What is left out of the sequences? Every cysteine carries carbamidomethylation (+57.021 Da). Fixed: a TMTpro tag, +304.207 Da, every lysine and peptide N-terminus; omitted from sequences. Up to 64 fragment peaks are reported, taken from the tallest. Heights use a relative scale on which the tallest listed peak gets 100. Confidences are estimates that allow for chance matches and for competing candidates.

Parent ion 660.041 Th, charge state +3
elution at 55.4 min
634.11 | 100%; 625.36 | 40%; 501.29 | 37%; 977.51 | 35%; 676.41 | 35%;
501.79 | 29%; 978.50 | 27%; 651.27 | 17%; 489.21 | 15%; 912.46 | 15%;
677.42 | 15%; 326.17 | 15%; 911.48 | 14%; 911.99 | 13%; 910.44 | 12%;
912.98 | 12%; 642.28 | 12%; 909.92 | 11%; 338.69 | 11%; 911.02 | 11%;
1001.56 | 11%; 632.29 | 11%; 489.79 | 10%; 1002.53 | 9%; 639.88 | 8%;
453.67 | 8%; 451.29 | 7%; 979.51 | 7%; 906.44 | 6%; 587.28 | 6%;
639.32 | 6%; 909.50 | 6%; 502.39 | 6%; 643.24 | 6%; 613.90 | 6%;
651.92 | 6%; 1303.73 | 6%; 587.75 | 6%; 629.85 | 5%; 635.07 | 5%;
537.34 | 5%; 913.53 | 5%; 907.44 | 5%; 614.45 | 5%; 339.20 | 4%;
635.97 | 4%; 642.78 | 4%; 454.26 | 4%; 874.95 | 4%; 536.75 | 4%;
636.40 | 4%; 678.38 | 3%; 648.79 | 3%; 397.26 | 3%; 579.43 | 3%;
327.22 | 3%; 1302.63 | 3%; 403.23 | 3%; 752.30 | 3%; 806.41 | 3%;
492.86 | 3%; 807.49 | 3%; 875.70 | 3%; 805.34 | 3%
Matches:
* GASATDVAPVEPQK, very strong
PTMs: only the fixed ones
Chemical formula: C74[13C]14H146N18[15N]4O28
Calculated mass: 1977.1028 Da
Share of listed intensity explained: 35%
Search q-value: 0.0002
Protein match: Membrane protein (KY5_5156, A0A291QFC2)
Protein positions: 453-466
Organism: Streptomyces formicae
Fragment assignments:
501.29: y6^2
977.51: b8
676.41: y3
978.50: b8+i
489.21: b8^2
677.42: y3+i
338.69: y3^2
1001.56: y6
1002.53: y6+i
453.67: b7^2
451.29: y1
906.44: b7
587.28: b10^2
651.92: b11^2
907.44: b7+i
536.75: y7^2
579.43: y2
1302.63: b11
403.23: y4^2
805.34: y4

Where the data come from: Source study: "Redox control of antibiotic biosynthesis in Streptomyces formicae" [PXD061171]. The analysed material came from Streptomyces formicae. Sample conditions: material: whole-cell biomass; medium: SFM agar; time: 5 days growth. Proteins were subjected to digestion with trypsin. Mass spectrometer Orbitrap Eclipse, fragmentation CID. Fragment masses are of low resolution, good to about 0.5 m/z.